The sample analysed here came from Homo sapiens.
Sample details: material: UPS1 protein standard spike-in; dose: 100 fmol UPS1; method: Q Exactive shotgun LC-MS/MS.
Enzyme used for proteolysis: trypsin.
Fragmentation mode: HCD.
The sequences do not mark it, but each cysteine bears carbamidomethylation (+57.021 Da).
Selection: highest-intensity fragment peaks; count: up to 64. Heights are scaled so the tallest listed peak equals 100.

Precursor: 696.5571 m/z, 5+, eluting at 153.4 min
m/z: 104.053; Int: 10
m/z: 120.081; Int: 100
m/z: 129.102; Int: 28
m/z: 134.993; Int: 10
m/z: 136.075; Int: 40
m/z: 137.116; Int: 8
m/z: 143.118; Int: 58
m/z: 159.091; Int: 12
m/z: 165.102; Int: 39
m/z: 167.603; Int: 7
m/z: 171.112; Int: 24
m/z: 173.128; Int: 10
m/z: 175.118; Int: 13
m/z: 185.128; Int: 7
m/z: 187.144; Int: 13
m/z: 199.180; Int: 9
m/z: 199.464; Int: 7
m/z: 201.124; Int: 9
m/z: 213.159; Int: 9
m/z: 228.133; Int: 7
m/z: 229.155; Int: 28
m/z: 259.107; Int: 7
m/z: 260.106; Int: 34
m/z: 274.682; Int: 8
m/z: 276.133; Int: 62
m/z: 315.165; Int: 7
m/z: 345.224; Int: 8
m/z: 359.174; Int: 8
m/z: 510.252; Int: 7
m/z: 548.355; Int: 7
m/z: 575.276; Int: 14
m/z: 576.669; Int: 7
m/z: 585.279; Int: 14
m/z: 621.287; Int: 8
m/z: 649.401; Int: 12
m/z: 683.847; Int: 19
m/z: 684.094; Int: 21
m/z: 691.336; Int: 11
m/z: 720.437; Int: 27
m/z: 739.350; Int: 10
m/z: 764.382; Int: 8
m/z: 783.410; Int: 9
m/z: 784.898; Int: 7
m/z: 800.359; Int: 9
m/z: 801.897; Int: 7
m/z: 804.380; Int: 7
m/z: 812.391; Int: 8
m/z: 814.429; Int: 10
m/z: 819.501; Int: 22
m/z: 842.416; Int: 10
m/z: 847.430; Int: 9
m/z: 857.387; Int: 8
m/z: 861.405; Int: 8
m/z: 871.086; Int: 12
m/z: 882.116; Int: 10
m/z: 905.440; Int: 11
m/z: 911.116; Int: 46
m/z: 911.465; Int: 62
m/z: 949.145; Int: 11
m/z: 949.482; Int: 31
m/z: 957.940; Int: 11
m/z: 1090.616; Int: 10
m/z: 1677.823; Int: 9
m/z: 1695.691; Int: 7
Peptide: FQMQVLPQCGHAVHEDAPDKVAEAVATFLIR isolated at M+1 - 0.90
Mods: only the fixed ones
Chemical formula: C154H241N43O45S2
Matched intensity: 31%
Bonds covered: 8 of 30
Measured neutral mass: 3477.749 Da (M+1 peak)
Order taken from the database: F1-Q2, M3-L6, P7-V21, A22-A24, F28-I30
Fragment annotation:
m/z: 104.053; Int: 10 (imm. M)
m/z: 120.081; Int: 100 (imm. F)
m/z: 129.102; Int: 28 (?)
m/z: 134.993; Int: 10 (?)
m/z: 136.075; Int: 40 (?)
m/z: 137.116; Int: 8 (?)
m/z: 143.118; Int: 58 (?)
m/z: 159.091; Int: 12 (?)
m/z: 165.102; Int: 39 (?)
m/z: 167.603; Int: 7 (?)
m/z: 171.112; Int: 24 (?)
m/z: 173.128; Int: 10 (?)
m/z: 175.118; Int: 13 (y1)
m/z: 185.128; Int: 7 (?)
m/z: 187.144; Int: 13 (?)
m/z: 199.180; Int: 9 (?)
m/z: 199.464; Int: 7 (?)
m/z: 201.124; Int: 9 (?)
m/z: 213.159; Int: 9 (?)
m/z: 228.133; Int: 7 (?)
m/z: 229.155; Int: 28 (?)
m/z: 259.107; Int: 7 (b2-NH3)
m/z: 260.106; Int: 34 (?)
m/z: 274.682; Int: 8 (y4^2+)
m/z: 276.133; Int: 62 (b2)
m/z: 315.165; Int: 7 (?)
m/z: 345.224; Int: 8 (?)
m/z: 359.174; Int: 8 (int. MQV)
m/z: 510.252; Int: 7 (?)
m/z: 548.355; Int: 7 (y4)
m/z: 575.276; Int: 14 (?)
m/z: 576.669; Int: 7 (?)
m/z: 585.279; Int: 14 (?)
m/z: 621.287; Int: 8 (?)
m/z: 649.401; Int: 12 (y5)
m/z: 683.847; Int: 19 (?)
m/z: 684.094; Int: 21 (?)
m/z: 691.336; Int: 11 (?)
m/z: 720.437; Int: 27 (y6)
m/z: 739.350; Int: 10 (?)
m/z: 764.382; Int: 8 (?)
m/z: 783.410; Int: 9 (?)
m/z: 784.898; Int: 7 (?)
m/z: 800.359; Int: 9 (?)
m/z: 801.897; Int: 7 (?)
m/z: 804.380; Int: 7 (?)
m/z: 812.391; Int: 8 (?)
m/z: 814.429; Int: 10 (?)
m/z: 819.501; Int: 22 (y7)
m/z: 842.416; Int: 10 (?)
m/z: 847.430; Int: 9 (?)
m/z: 857.387; Int: 8 (?)
m/z: 861.405; Int: 8 (?)
m/z: 871.086; Int: 12 (?)
m/z: 882.116; Int: 10 (?)
m/z: 905.440; Int: 11 (?)
m/z: 911.116; Int: 46 (y25^3+)
m/z: 911.465; Int: 62 (?)
m/z: 949.145; Int: 11 (?)
m/z: 949.482; Int: 31 (?)
m/z: 957.940; Int: 11 (?)
m/z: 1090.616; Int: 10 (y10)
m/z: 1677.823; Int: 9 (?)
m/z: 1695.691; Int: 7 (?)